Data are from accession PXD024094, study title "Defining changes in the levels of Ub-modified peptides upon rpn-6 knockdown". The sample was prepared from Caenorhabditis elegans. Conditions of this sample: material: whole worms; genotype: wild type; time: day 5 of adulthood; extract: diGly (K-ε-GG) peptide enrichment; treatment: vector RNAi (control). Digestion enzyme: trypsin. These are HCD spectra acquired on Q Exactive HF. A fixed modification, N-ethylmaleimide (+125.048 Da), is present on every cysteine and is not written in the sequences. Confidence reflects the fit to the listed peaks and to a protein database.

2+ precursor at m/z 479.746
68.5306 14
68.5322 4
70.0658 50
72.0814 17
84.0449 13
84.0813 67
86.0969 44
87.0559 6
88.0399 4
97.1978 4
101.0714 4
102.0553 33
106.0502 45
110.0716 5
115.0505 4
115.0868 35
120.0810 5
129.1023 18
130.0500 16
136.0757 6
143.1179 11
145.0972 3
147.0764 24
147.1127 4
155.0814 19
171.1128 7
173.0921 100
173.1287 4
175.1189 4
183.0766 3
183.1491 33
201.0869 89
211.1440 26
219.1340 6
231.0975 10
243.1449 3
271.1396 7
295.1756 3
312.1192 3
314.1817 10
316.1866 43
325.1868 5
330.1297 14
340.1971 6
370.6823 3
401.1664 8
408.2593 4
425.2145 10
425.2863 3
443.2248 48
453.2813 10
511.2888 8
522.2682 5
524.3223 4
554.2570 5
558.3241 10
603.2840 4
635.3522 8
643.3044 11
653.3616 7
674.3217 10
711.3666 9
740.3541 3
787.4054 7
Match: AEEAK(gg)PIS - 99%
Molecular formula: C40H67N11O16
Share of listed intensity explained: 62%
Cleavages seen: 6 of 7
Source protein: Uncharacterized protein F13E6.1 (F13E6.1, P55326)
Organism: Caenorhabditis elegans
Specificity: one end was not made by the enzyme
Fragment ions: 173.0921 = a2 | 201.0869 = b2 | 70.0658 = Imm-P | 443.2248 = int(EAK(gg)) | 106.0502 = y1 | 86.0969 = Imm-L/I | 316.1866 = y3 | 183.1491 = int(PI-CO) | 102.0553 = Imm-E | 211.1440 = int(PI) | 330.1297 = b3 | 84.0449 = Imm-E-H2O | 643.3044 = b5 | 425.2145 = int(EAK(gg)-H2O) | 453.2813 = int(K(gg)PI) | 314.1817 = int(AK(gg)) | 558.3241 = y4 | 401.1664 = b4 | 219.1340 = y2 | 340.1971 = int(K(gg)P) | 88.0399 = y1-H2O | 524.3223 = int(AK(gg)PI) | 740.3541 = b6 | 183.0766 = b2-H2O | 370.6823 = b6²⁺ | 312.1192 = b3-H2O